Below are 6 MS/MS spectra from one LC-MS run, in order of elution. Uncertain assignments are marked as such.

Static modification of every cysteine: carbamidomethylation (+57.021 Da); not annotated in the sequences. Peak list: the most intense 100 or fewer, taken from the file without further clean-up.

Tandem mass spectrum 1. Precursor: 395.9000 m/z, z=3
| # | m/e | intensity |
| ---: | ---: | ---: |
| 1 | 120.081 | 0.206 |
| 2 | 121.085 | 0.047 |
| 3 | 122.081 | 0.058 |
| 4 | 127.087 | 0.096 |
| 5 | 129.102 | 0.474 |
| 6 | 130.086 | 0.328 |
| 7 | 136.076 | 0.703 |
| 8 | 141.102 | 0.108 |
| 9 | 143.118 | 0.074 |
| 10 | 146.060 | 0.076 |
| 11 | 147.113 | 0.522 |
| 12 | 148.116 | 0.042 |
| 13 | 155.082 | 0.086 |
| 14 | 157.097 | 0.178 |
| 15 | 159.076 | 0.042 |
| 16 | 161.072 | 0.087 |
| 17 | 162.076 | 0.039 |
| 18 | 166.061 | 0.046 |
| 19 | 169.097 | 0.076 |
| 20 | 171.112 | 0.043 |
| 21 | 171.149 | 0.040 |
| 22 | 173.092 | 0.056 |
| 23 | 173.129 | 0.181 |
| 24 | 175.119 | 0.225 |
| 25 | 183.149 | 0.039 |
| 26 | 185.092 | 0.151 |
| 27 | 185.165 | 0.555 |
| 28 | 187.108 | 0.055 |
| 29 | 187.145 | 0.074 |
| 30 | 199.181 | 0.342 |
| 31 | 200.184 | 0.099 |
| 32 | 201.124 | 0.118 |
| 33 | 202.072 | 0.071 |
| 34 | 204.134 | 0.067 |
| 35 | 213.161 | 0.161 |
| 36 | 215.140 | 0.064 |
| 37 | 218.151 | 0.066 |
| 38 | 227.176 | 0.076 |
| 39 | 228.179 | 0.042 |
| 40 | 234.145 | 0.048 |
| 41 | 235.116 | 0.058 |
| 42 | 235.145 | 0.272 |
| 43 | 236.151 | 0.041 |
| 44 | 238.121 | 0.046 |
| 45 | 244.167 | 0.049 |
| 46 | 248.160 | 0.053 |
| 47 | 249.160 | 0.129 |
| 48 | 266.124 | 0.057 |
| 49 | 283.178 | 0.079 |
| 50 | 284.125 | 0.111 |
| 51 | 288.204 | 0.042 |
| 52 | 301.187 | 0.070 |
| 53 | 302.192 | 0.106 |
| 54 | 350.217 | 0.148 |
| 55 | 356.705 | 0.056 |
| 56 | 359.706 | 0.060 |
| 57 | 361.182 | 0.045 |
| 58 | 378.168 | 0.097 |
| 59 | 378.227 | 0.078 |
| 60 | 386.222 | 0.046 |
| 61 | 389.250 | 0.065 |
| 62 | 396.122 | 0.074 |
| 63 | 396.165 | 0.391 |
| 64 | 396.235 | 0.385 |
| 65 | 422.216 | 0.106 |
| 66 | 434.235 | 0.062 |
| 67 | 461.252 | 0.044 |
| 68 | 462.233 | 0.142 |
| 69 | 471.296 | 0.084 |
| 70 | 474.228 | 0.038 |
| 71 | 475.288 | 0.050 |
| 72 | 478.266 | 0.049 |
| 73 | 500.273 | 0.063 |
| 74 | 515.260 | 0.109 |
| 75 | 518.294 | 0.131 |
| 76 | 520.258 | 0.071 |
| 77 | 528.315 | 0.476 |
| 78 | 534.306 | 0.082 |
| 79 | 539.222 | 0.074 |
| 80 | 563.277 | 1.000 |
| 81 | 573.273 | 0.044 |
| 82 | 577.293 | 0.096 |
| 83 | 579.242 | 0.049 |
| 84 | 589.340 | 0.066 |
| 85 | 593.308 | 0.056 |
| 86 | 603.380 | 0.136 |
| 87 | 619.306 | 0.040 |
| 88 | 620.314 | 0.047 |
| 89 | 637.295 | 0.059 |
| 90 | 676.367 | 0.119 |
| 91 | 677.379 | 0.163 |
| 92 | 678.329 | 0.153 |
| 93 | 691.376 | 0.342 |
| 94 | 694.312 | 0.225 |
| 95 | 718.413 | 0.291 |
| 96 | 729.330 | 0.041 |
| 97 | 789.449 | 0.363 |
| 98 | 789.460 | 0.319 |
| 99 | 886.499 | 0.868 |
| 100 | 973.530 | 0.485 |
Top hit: VLSPADK[Methyl]TNVK - 0.40
Peak assignments: y1 = 147.113, y5 = 603.380, y5++ = 302.192, y6 = 718.413, y6++ = 359.706, y7 = 789.449, y8 = 886.499, y9 = 973.530, b2 = 213.161, y1-H2O = 129.102, y1-NH3 = 130.086, y7-H2O++ = 386.222, y9-H2O++ = 478.266, a2 = 185.165, internal PAD = 284.125, y1 13C = 148.116

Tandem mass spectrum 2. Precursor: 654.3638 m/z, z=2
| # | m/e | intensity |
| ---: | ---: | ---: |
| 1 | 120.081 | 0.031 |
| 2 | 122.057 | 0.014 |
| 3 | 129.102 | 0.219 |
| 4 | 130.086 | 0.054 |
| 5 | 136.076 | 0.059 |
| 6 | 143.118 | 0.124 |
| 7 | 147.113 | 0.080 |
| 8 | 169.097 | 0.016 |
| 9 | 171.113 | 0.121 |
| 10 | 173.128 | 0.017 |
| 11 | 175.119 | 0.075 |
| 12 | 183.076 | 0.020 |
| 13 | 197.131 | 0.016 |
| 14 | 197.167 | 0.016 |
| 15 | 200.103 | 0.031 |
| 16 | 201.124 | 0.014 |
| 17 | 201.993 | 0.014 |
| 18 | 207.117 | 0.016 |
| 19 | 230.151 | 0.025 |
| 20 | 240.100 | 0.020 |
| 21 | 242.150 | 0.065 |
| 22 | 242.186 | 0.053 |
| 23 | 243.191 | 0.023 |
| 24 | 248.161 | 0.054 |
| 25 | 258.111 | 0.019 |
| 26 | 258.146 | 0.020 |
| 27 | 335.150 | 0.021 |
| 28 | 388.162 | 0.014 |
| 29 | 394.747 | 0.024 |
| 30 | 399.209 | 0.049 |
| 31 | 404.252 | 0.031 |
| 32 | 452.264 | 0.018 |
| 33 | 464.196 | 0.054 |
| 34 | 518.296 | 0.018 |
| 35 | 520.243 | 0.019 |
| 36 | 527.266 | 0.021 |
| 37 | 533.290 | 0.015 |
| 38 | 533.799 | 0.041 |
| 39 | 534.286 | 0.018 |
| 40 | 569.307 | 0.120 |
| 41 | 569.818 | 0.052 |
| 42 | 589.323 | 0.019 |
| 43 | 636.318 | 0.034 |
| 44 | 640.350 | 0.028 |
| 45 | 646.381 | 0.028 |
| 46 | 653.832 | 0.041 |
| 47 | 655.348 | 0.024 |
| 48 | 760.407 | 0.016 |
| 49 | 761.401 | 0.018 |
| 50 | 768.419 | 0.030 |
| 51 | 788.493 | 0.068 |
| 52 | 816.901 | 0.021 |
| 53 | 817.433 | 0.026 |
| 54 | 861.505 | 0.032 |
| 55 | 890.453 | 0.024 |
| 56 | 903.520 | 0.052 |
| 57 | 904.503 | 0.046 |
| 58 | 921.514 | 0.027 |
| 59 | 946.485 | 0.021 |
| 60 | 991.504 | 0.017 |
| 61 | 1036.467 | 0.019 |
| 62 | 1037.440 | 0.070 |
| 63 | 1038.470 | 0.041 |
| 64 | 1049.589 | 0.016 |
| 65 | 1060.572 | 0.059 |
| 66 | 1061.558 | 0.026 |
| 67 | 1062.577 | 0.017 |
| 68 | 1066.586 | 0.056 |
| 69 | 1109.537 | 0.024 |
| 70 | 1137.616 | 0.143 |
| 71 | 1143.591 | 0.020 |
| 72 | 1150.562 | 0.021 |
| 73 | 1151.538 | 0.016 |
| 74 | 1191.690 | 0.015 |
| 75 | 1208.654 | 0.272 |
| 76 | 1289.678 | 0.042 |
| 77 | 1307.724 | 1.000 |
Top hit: VAAYDKLEK[Acetyl]TK - 0.70; else VAAYDK[Acetyl]LEKTK - 0.15
The fragments leave the site open.
Taxon: Homo sapiens
Peak assignments (best match): y1 = 147.113, y2 = 248.161, y6 = 788.493, y6++ = 394.747, y7 = 903.520, y7++ = 452.264, y8 = 1066.586, y8++ = 533.799, y9 = 1137.616, y9++ = 569.307, y10 = 1208.654, b2 = 171.113, b3 = 242.150, b5 = 520.243, b8 = 890.453, b9 = 1060.572, y1-H2O = 129.102, y1-NH3 = 130.086, y2-H2O = 230.151, b10-H2O = 1143.591, a2 = 143.118, prec = 1307.724, imm(Y) = 136.076

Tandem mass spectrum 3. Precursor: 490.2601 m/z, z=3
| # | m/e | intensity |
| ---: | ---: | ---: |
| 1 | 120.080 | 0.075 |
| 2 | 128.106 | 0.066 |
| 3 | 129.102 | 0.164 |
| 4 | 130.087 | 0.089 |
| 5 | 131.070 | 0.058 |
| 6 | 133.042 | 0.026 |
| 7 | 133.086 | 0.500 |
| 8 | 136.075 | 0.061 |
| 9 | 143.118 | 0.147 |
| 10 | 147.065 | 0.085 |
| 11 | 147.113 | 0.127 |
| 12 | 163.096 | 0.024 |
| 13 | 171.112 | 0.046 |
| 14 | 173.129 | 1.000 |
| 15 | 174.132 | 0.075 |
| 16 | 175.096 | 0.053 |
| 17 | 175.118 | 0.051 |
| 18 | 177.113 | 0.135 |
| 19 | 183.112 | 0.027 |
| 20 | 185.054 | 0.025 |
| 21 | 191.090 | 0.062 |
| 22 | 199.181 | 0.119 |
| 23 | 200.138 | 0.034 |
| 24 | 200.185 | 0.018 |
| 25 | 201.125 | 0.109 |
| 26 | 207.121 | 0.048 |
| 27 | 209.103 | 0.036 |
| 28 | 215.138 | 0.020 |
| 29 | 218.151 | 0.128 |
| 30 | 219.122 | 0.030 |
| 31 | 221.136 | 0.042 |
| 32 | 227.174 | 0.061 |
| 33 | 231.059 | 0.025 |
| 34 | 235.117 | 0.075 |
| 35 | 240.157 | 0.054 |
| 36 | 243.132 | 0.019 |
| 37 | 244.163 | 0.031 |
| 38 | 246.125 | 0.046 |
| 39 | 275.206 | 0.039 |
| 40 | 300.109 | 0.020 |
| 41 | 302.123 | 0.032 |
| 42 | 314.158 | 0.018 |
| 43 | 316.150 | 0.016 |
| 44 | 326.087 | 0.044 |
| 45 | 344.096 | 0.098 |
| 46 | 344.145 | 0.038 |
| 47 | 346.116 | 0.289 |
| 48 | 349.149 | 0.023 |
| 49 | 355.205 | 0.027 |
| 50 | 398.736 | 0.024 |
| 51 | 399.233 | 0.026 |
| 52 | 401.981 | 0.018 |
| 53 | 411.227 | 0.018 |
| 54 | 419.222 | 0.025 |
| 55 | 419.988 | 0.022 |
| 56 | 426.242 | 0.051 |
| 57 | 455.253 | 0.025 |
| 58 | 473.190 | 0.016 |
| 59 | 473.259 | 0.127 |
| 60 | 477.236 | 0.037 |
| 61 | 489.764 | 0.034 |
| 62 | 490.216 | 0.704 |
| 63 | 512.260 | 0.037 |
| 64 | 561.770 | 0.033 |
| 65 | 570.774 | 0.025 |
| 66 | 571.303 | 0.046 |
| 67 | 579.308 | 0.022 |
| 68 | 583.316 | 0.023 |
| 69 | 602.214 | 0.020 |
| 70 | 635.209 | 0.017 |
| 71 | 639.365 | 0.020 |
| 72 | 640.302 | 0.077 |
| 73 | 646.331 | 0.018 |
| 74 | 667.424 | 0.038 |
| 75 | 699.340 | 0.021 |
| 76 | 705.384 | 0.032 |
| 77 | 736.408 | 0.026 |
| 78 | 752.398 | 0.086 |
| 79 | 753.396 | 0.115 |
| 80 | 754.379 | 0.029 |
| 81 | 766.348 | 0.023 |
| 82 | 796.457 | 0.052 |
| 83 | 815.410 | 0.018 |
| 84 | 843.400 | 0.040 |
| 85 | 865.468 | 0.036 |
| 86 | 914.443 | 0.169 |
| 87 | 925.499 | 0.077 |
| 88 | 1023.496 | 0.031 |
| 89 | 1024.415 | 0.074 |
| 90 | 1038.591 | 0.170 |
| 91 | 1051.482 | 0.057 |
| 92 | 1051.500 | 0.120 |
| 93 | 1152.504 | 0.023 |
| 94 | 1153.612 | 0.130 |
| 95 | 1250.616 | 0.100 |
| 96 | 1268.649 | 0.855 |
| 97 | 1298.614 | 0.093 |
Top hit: SIDDLEEK[Methyl]VAHAK - 0.85
Formula: C63H105N17O23
Peak assignments: y1 = 147.113, y2 = 218.151, y3 = 355.205, y4 = 426.242, y6 = 667.424, y7 = 796.457, y7++ = 398.736, y8 = 925.499, y9 = 1038.591, y10 = 1153.612, y11 = 1268.649, b2 = 201.125, b3 = 316.150, y1-H2O = 129.102, y1-NH3 = 130.087, y2-H2O = 200.138, y11-H2O = 1250.616, b2-H2O = 183.112, a2 = 173.129, internal VA-CO = 143.118, internal VA = 171.112, internal AH = 209.103, internal LE-CO = 215.138, internal DD = 231.059, internal LE = 243.132, internal IDD = 344.145, internal DDLE = 473.190, a2 13C = 174.132

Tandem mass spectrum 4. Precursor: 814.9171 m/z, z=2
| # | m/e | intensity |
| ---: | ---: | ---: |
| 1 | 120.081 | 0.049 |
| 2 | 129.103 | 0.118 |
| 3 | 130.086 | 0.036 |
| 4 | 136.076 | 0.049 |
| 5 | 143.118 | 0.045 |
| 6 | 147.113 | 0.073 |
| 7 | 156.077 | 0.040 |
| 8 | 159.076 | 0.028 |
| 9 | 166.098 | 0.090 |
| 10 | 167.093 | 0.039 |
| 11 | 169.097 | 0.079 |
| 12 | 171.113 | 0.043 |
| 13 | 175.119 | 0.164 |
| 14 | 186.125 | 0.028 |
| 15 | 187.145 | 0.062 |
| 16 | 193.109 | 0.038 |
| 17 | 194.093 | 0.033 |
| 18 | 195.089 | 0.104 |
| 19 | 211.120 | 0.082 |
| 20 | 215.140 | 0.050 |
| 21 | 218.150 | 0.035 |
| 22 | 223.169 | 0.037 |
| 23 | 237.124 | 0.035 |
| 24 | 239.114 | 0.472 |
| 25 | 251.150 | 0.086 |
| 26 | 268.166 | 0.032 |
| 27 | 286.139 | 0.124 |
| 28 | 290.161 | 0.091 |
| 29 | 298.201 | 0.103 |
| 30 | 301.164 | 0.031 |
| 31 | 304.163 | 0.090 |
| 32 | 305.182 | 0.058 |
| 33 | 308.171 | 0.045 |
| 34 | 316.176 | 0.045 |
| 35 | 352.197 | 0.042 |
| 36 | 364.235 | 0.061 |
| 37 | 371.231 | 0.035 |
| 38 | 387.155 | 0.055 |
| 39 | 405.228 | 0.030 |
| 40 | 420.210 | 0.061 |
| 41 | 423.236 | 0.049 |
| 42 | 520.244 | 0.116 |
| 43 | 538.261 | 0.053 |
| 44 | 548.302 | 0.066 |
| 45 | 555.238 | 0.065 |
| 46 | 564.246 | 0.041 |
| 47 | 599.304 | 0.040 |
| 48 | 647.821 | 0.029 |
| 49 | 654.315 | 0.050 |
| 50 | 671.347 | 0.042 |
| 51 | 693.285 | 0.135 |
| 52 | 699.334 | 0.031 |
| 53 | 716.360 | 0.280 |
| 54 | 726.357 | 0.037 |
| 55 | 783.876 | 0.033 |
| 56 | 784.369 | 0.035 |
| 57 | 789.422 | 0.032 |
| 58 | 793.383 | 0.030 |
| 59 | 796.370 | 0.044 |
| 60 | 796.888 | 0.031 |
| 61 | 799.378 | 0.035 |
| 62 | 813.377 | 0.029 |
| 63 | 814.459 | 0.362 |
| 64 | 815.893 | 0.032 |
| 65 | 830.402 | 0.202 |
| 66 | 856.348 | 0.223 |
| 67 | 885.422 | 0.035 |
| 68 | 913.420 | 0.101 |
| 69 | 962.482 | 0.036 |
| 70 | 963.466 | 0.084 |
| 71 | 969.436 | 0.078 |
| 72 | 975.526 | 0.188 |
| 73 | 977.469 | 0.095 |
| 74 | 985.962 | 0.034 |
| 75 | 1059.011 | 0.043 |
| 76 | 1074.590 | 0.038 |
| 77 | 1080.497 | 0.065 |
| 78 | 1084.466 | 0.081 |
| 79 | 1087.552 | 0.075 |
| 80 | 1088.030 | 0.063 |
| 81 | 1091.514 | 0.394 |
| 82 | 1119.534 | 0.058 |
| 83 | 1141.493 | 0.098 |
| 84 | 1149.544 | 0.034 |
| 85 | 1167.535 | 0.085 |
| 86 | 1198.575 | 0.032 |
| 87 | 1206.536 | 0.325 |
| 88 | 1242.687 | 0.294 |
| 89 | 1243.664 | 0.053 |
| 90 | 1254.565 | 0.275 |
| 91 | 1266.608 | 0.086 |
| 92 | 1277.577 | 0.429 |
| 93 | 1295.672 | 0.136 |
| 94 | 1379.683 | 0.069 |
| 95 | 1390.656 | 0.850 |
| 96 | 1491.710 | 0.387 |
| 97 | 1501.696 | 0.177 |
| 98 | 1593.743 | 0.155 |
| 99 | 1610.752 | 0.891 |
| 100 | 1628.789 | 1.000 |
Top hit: VGDDPAVWQLKN[Deamidated]SAK - 0.75
Peak assignments: y1 = 147.113, y2 = 218.150, y3 = 305.182, y4 = 420.210, y5 = 548.302, y8 = 975.526, y9 = 1074.590, y11 = 1242.687, b4 = 387.155, b6 = 555.238, b7 = 654.315, y1-NH3 = 130.086, a2 = 129.103

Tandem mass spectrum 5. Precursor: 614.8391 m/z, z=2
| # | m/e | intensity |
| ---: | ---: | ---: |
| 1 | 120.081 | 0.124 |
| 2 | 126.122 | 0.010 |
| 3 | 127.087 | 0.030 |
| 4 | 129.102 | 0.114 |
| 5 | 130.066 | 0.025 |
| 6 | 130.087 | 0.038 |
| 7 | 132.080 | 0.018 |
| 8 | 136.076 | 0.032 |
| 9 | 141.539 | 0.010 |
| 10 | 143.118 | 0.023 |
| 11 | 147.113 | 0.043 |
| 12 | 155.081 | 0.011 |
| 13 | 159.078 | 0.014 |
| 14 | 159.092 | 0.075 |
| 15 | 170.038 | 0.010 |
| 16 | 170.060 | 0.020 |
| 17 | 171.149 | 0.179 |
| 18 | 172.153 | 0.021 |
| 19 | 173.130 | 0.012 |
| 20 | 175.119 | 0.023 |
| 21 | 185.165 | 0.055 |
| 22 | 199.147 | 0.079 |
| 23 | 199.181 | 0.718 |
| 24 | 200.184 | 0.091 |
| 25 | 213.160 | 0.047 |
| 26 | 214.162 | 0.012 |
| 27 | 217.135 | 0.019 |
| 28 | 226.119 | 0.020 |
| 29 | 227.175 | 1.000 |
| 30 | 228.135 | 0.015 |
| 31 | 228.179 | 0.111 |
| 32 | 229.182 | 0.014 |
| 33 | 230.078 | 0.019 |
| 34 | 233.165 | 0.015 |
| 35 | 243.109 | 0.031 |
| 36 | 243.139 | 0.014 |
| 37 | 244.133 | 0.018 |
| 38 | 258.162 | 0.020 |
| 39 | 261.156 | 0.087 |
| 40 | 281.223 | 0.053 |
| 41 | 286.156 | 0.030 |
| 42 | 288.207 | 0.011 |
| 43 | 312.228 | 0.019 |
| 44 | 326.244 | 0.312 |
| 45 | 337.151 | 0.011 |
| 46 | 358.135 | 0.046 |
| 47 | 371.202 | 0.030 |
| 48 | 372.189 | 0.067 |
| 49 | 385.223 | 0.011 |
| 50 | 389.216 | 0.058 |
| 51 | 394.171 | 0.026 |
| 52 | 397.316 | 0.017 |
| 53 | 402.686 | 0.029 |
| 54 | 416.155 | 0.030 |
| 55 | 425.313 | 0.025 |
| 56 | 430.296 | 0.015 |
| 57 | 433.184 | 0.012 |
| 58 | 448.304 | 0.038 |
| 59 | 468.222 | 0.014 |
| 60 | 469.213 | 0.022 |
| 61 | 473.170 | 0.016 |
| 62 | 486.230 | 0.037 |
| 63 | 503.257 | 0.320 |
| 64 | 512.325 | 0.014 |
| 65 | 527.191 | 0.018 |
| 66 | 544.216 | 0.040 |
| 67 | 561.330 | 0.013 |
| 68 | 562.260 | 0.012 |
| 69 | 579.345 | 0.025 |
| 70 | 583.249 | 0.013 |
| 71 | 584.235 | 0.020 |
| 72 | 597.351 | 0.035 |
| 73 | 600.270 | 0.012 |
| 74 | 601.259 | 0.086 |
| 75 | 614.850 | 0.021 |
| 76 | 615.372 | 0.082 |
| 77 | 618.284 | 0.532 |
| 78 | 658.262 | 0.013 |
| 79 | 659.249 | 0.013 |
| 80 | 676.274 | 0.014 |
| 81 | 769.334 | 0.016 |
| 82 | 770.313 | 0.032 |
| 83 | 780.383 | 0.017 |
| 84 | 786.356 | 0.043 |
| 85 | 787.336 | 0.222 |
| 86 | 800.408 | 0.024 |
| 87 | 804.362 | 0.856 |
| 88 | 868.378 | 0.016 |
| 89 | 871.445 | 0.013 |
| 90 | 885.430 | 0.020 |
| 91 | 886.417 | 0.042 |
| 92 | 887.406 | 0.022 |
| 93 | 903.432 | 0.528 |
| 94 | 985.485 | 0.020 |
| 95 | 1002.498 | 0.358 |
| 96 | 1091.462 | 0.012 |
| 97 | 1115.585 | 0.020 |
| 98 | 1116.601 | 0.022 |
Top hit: LLVVWN[Deamidated]NQNK - 0.98
Formula: C56H89N15O16; Taxon: Homo sapiens
Peak assignments: y1 = 147.113, y2 = 261.156, y3 = 389.216, y4 = 503.257, y5 = 618.284, y6 = 804.362, y6++ = 402.686, y7 = 903.432, y8 = 1002.498, y9 = 1115.585, b2 = 227.175, b3 = 326.244, b4 = 425.313, y1-H2O = 129.102, y1-NH3 = 130.087, y3-H2O = 371.202, y3-NH3 = 372.189, y4-NH3 = 486.230, y5-NH3 = 601.259, y6-NH3 = 787.336, y6-NH3++ = 394.171, a2 = 199.181, a4 = 397.316, internal LV-CO = 185.165, internal LV = 213.160, internal N[Deamidated]N = 230.078, internal NQ = 243.109, internal VW-CO = 258.162, internal VW = 286.156, internal LVV = 312.228, internal N[Deamidated]NQ = 358.135, internal VVW = 385.223, internal WN[Deamidated]N = 416.155, internal WN[Deamidated]NQ = 544.216, imm(W) = 159.092, a2 13C = 200.184, internal LV 13C = 214.162, b2 13C = 228.179, b2 13C2 = 229.182

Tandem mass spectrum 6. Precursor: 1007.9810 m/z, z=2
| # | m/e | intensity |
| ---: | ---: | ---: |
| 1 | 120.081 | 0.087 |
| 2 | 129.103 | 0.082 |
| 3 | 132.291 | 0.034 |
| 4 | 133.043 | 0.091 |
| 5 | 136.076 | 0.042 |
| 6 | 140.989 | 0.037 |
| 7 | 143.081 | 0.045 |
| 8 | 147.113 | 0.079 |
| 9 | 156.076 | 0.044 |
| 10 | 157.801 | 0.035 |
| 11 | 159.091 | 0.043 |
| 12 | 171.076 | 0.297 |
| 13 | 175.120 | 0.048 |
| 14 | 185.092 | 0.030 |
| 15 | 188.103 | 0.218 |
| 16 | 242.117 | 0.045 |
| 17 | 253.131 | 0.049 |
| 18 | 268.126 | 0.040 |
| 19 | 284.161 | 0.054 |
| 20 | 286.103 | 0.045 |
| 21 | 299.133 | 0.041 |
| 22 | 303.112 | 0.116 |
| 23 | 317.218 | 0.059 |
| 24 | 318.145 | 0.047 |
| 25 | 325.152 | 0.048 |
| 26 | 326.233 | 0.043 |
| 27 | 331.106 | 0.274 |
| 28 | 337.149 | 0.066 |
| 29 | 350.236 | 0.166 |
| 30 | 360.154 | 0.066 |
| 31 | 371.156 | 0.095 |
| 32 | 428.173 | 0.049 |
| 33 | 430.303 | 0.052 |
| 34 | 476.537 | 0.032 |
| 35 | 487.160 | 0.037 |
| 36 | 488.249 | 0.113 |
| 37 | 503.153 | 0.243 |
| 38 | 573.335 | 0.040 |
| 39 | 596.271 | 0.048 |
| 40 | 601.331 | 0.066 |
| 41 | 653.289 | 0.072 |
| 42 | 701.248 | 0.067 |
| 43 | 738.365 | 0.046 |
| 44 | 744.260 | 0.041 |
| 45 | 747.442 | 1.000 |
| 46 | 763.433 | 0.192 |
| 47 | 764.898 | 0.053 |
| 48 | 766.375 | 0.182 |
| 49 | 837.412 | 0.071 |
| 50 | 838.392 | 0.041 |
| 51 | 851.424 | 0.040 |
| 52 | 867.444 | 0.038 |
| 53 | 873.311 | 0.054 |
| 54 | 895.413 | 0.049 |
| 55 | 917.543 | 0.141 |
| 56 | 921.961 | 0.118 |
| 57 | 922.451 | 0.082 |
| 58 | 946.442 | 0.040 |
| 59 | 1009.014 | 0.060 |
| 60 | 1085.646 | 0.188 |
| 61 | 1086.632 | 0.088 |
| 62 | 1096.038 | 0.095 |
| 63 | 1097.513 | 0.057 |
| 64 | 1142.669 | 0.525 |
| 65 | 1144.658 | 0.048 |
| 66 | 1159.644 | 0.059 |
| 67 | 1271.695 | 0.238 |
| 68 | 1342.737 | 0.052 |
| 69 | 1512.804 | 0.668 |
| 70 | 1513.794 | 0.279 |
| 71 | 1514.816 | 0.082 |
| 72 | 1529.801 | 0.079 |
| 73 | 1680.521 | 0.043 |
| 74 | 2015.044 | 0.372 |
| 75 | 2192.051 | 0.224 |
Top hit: GDP[Oxidation]GCP[Oxidation]GAEGPAGIP[Oxidation]GFLGLK - 0.75
Peak assignments: y1 = 147.113, y3 = 317.218, y4 = 430.303, y7 = 747.442, y9 = 917.543, y11 = 1085.646, y12 = 1142.669, y13 = 1271.695, y14 = 1342.737, y16 = 1512.804, y19++ = 921.961, b3 = 286.103, b5 = 503.153, b8 = 744.260, b9 = 873.311, y1-H2O = 129.103, internal P[Oxidation]G-CO = 143.081, internal P[Oxidation]G = 171.076, internal GIP[Oxidation] = 284.161, internal P[Oxidation]GF = 318.145, internal P[Oxidation]GC = 331.106, internal P[Oxidation]GAE = 371.156, internal P[Oxidation]GFLG = 488.249, internal P[Oxidation]GFLGL = 601.331, imm(F) = 120.081, imm(C(cam)) = 133.043, y16 13C = 1513.794

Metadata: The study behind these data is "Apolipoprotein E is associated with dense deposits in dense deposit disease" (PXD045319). Species of origin: Homo sapiens. Conditions of this sample: material: laser-microdissected glomeruli (FFPE kidney biopsy). Protein digestion was performed with trypsin.